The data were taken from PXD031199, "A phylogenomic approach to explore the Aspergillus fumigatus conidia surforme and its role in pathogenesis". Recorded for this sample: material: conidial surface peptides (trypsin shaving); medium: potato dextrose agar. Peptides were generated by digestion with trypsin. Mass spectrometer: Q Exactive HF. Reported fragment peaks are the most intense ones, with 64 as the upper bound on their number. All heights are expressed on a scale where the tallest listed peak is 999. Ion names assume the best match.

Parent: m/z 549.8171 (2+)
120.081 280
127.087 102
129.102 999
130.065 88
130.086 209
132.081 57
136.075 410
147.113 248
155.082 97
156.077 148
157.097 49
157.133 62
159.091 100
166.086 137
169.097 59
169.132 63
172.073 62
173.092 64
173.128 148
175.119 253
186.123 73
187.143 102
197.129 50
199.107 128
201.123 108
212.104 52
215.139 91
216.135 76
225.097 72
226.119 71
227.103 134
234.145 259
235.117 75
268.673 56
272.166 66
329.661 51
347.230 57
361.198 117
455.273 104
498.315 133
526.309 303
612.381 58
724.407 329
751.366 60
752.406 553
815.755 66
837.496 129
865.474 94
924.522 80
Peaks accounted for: 147.113 (y1 +K) | 234.145 (y2 +S) | 347.230 (y3 +L) | 455.273 (b4) | 526.309 (b5 +A) | 752.406 (b7 +PE) | 129.102 (y1-H2O) | 130.086 (y1-NH3) | 216.135 (y2-H2O) | 924.522 (y9-H2O) | 498.315 (a5) | 724.407 (a7)
Sequence: RGLQAPELSK (very strong)
Chemical formula: C47H83N15O15 | Calculated mass: 1097.6193 Da | Precursor mass error: +0.3 ppm | Matched intensity: 47% | Termini: one end was not made by the enzyme | Order not fixed by the main ion series: R1-Q4, P6-E7